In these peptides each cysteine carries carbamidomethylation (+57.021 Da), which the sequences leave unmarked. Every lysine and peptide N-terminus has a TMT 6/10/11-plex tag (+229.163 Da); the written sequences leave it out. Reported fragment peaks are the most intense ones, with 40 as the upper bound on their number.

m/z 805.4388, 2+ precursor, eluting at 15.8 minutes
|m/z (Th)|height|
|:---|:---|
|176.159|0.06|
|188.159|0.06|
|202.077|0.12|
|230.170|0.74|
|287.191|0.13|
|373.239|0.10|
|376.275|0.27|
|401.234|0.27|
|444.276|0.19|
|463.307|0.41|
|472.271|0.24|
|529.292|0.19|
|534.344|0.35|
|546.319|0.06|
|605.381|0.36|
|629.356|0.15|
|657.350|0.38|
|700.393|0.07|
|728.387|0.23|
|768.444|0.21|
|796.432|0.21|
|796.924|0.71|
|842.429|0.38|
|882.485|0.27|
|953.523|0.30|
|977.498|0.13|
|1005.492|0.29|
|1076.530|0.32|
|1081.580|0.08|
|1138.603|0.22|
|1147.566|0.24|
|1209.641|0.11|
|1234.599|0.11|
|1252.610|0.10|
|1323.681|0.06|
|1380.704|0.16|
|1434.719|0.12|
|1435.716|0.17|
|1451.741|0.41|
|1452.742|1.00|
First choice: GNAGQANYAASK
Certainty: confident, 99%
Mods: only the fixed ones
Precursor mass error: +0.3 ppm
Explained intensity: 77%
Bonds covered: 11 of 11
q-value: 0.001
Order taken from the database: none
Labelled peaks: 376.275 y1 | 463.307 y2 | 534.344 y3 | 605.381 y4 | 768.444 y5 | 882.485 y6 | 953.523 y7 | 1081.580 y8 | 1138.603 y9 | 1209.641 y10 | 1323.681 y11 | 287.191 b1 | 401.234 b2 | 472.271 b3 | 529.292 b4 | 657.350 b5 | 728.387 b6 | 842.429 b7 | 1005.492 b8 | 1076.530 b9 | 1147.566 b10 | 1234.599 b11 | 373.239 a2 | 444.276 a3 | 629.356 a5 | 700.393 a6 | 977.498 a8 | 796.432 parent-H2O^2+ | 796.924 parent-NH3^2+ | 230.170 tag ion

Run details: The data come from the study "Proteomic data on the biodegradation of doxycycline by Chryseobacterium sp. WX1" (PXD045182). The sample derives from Chryseobacterium sp. P567. Sample details: strain: WX1; material: cells; time: 24 h; medium: doxycycline degradation medium. The peptides result from digestion with trypsin. Which instrument and fragmentation? Orbitrap Exploris 480 and HCD.